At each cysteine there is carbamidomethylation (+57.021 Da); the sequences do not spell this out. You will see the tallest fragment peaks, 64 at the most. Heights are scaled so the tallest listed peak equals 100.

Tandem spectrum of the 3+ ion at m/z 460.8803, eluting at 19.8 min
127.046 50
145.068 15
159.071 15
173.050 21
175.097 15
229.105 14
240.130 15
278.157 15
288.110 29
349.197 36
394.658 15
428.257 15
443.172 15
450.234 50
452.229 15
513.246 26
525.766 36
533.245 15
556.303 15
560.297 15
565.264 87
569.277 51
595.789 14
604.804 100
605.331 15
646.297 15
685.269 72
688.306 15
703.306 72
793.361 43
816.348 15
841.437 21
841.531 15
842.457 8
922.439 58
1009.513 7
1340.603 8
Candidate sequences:
  GDASKEDIDTAMK - very strong, 99%
PTMs: none
Formula: C55H93N15O24S
Precursor error: -3.5 ppm
Cleavages seen: 10 of 12
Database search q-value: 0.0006
Neutral mass: 1379.619 Da
Order taken from the database: G1-D2, M12-K13
Annotation: b_2 173.050, y_3^2 175.097, y_2 278.157, y_3 349.197, y_4 450.234, y_9^2 525.766, y_5 565.264, y_10^2 569.277, y_11-H2O^2 595.789, y_11^2 604.804, b_7-H2O 685.269, b_7 703.306, y_7 793.361, b_8 816.348, y_8 922.439

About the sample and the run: Protease used: trypsin.